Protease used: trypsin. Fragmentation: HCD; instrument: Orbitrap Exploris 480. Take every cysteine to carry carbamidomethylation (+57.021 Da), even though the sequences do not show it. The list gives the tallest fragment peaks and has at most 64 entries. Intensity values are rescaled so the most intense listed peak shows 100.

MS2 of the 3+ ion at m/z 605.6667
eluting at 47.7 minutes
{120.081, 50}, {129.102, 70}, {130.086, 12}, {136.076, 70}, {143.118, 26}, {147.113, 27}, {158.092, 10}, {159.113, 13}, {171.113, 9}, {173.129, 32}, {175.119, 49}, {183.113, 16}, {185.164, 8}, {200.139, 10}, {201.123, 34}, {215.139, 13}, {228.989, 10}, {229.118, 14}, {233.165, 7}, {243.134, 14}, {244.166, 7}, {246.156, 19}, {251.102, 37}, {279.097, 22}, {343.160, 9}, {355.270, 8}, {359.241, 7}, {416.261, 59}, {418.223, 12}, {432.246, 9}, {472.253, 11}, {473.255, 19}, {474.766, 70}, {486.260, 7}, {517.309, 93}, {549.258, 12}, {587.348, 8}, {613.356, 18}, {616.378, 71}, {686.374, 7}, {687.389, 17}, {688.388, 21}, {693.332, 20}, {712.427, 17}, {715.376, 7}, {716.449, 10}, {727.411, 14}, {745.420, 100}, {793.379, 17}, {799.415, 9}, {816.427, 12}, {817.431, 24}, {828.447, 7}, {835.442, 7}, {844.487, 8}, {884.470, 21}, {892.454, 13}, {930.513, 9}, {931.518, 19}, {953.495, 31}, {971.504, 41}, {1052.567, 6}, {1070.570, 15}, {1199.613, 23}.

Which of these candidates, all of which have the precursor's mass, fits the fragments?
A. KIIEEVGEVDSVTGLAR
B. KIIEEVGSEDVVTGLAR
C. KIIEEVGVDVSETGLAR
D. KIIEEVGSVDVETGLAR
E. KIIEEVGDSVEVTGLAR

E, peptide KIIEEVGDSVEVTGLAR.

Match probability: 99%
Peak annotations: 143.118 int. GL-CO, 158.092 y1-NH3, 171.113 int. GL, 173.129 int. VT-CO, 175.119 y1, 183.113 int. VT-H2O, 201.123 int. VT, 215.139 int. IE-CO, 229.118 int. EV, 243.134 int. IE, 246.156 y2, 355.270 b3, 359.241 y3, 416.261 y4, 486.260 b9++, 517.309 y5, 613.356 b5, 616.378 y6, 712.427 b6, 727.411 y7-H2O, 745.420 y7, 835.442 y16-NH3++, 844.487 y8, 884.470 b8, 931.518 y9, 953.495 b9-H2O, 971.504 b9, 1052.567 b10-H2O, 1070.570 b10, 1199.613 b11